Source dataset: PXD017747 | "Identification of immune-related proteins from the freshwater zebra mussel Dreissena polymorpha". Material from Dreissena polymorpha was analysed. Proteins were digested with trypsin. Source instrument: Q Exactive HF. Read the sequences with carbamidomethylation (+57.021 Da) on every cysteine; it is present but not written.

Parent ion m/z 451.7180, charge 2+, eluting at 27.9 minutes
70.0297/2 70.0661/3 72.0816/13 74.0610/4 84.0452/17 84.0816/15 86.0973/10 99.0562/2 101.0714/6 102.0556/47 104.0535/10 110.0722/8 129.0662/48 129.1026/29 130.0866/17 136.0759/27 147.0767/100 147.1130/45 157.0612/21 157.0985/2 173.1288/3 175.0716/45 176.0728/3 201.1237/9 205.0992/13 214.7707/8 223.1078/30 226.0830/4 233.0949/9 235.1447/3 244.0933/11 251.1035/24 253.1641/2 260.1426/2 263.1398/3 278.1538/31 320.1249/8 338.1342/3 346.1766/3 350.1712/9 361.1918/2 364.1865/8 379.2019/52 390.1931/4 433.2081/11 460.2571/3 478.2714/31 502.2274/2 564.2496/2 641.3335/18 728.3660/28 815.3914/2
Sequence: SSSYVMTK
Reliability: 80%
Competing matches: SSSYVTMK (15%)
Two adjacent residues could be the other way round.
Neutral mass: 901.421 Da
Fragment annotation for the leading candidate: a2 = 147.0767 | y3 = 379.2019 | b2 = 175.0716 | y1 = 147.1130 | y4 = 478.2714 | internal SY-CO = 223.1078 | y1-H2O = 129.1026 | y6 = 728.3660 | Y immonium = 136.0759 | internal SY = 251.1035 | b2-H2O = 157.0612 | y5 = 641.3335 | y1-NH3 = 130.0866 | K-NH3 immonium = 84.0816 | internal MT-CO = 205.0992 | V immonium = 72.0816 | b3-H2O = 244.0933 | M immonium = 104.0535 | internal SYV = 350.1712 | internal MT = 233.0949 | internal SSY-H2O = 320.1249 | T immonium = 74.0610 | internal YV = 263.1398 | y4-H2O = 460.2571 | internal YV-CO = 235.1447 | internal SSY = 338.1342 | b2 isotope = 176.0728 | y3-H2O = 361.1918 | y7 = 815.3914